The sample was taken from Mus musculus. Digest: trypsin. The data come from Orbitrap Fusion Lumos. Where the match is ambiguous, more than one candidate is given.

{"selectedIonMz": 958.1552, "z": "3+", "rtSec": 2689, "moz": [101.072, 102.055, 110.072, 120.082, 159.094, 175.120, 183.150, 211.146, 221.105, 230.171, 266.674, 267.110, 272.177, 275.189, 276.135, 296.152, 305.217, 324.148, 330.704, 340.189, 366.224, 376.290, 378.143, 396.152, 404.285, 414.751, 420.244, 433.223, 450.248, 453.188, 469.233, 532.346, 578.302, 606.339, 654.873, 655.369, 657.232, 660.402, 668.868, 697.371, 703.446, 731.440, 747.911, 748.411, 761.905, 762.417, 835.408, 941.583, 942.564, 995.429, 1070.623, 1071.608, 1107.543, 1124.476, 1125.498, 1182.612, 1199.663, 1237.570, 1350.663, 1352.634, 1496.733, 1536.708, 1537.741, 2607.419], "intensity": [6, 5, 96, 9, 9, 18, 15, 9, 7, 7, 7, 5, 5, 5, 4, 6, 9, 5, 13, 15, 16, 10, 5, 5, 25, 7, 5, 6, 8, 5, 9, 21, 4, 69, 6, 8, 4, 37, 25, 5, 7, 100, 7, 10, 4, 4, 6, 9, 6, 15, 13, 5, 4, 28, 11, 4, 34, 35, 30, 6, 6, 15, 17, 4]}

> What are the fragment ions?
175.120 y1 +R; 450.248 y3 +FQ; 606.339 y5 +GV; 835.408 y7 +ND; 1124.476 y9 +EC(cam); 1237.570 y10 +I; 1350.663 y11 +I; 404.285 b1 +(tmtpro)-V; 532.346 b2 +Q; 660.402 b3 +Q; 731.440 b4 +A; 941.583 b6 +PI; 1070.623 b7 +E; 1199.663 b8 +E; 668.868 b9^2 +H; 761.905 b10^2 +W; 433.223 y3-17; 376.290 a1; 703.446 a4; 183.150 internal PI-28; 211.146 internal PI; 267.110 internal EH; 276.135 internal FQ; 296.152 internal HW-28; 324.148 internal HW; 340.189 internal PIE; 378.143 internal EEH-18; 396.152 internal EEH; 453.188 internal EHW; 469.233 internal PIEE; 101.072 Imm-Q; 102.055 Imm-E; 110.072 Imm-H; 120.082 Imm-F; 159.094 Imm-W; 305.217 cleaved tag

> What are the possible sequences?
(tmtpro)-VQQAPIEEHWIIEC(cam)NDGVFQR
Estimated probability: 99%

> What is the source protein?
Guanidinoacetate N-methyltransferase (Gamt, O35969), residues 78 to 98.

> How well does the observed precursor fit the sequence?
The m/z calculates to 958.1506, so the error is +4.8 ppm.